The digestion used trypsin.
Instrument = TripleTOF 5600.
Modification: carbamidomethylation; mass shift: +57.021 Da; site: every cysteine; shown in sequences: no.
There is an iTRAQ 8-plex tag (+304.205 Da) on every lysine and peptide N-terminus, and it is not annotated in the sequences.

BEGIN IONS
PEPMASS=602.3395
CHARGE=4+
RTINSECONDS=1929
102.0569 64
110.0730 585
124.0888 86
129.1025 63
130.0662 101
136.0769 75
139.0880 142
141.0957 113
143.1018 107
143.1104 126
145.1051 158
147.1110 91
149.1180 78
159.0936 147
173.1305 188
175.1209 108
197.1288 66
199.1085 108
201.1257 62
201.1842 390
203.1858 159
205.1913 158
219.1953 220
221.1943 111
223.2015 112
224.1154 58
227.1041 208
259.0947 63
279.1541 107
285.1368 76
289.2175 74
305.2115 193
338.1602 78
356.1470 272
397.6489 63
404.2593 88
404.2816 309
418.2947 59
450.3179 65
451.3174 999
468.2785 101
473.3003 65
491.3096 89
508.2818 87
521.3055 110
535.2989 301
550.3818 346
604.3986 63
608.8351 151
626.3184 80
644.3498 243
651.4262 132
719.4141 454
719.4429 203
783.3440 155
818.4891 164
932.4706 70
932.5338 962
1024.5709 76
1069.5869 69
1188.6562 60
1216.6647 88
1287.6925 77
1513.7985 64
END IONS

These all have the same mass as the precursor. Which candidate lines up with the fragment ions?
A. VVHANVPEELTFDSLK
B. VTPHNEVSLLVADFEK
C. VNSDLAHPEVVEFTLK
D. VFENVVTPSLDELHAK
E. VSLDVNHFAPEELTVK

E

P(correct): 99%
Annotated peaks:
m/z 451.3174: y1+
m/z 550.3818: y2+
m/z 651.4262: y3+
m/z 404.2816: b1+
m/z 491.3096: b2+
m/z 604.3986: b3+
m/z 719.4141: b4+
m/z 818.4891: b5+
m/z 932.5338: b6+
m/z 1069.5869: b7+
m/z 535.2989: b7++
m/z 1216.6647: b8+
m/z 608.8351: b8++
m/z 1287.6925: b9+
m/z 644.3498: b9++
m/z 1513.7985: b11+
m/z 473.3003: b2-H2O+
m/z 1188.6562: a8+
m/z 199.1085: internal PE-CO
m/z 227.1041: internal PE
m/z 110.0730: Imm-H
m/z 305.2115: intact tag